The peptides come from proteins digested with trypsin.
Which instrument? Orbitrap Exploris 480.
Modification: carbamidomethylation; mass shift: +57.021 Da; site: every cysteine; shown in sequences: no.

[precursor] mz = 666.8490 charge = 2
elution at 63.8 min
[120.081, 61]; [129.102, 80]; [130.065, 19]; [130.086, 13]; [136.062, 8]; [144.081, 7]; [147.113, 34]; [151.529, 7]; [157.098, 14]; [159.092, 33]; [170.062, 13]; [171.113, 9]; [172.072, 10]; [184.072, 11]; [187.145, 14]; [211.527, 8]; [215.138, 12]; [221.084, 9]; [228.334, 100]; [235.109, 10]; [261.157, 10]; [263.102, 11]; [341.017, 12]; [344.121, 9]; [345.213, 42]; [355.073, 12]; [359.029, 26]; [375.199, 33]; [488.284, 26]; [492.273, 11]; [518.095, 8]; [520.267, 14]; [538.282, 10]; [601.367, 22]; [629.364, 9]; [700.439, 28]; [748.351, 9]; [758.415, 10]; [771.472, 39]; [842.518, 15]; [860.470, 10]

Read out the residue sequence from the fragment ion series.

Charge 2+ and m/z 666.8490 put the neutral mass of the precursor at 1331.683 Da.

y ladder as read from the C-terminus, with water plus a proton (19.018) as the base:
y1 147.113: +128.095 = K
y2 261.157: +114.044 = N
y3 375.199: +114.042 = N
y4 488.284: +113.085 = L/I
y5 601.367: +113.083 = L/I
y6 700.439: +99.072 = V
y7 771.472: +71.033 = A
y8 842.518: +71.046 = A
Final y -> MH+: 490.17 = a gap, left open

Reading, N- to C-terminus: [490.17]AAVLLNNK (unresolved stretches are given as masses). I and L are not distinguished.

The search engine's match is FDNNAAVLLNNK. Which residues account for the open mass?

FDNN accounts for the 490.17 gap (calc. 490.181).
Total: 1331.683 Da calculated, 1331.683 Da from the precursor.

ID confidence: near certain
Fragment matches: 120.08: imm. F; 129.10: y1-H2O; 130.09: y1-NH3; 147.11: y1; 235.11: a2; 261.16: y2; 263.10: b2; 344.12: internal-DNN; 375.20: y3; 488.28: y4; 601.37: y5; 700.44: y6; 771.47: y7; 842.52: y8